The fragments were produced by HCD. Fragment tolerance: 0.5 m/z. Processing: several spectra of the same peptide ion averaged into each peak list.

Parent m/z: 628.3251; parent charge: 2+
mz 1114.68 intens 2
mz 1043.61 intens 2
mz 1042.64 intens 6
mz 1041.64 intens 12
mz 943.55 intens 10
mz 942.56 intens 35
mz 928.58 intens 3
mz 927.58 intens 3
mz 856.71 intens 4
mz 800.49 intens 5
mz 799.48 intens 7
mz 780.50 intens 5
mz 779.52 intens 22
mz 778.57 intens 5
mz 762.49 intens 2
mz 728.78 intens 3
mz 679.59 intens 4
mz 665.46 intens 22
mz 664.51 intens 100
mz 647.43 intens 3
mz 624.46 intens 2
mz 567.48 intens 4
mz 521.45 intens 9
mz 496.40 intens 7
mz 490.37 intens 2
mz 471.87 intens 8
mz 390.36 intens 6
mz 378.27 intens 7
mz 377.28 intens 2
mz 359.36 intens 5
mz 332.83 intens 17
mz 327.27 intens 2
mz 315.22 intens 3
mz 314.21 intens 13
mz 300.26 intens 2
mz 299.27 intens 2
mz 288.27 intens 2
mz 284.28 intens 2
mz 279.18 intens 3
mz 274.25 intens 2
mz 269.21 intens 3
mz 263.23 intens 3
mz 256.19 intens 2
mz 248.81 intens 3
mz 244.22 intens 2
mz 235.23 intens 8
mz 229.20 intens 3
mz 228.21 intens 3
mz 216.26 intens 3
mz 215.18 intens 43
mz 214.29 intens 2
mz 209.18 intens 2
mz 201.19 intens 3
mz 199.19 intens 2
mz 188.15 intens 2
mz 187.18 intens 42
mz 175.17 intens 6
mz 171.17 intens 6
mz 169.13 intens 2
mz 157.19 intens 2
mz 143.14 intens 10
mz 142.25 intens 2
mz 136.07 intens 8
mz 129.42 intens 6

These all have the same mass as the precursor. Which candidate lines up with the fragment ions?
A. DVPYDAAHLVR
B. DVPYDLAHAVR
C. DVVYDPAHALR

Answer: C, DVVYDPAHALR.

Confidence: secure
Peaks accounted for:
y6	664.51
b2	215.18
a2	187.18
y8	942.56
y6+i	665.46
y7	779.52
y6²⁺	332.83
b3	314.21
y9	1041.64
y8+i	943.55
y9²⁺	521.45
y8²⁺	471.87
Imm-Y	136.07
y4	496.40
y7²⁺	390.36
y1	175.17
y9+i	1042.64
y7+i	780.50
y3	359.36
y5	567.48
y6-NH3	647.43
y2	288.27
y7-NH3	762.49
y1-H2O	157.19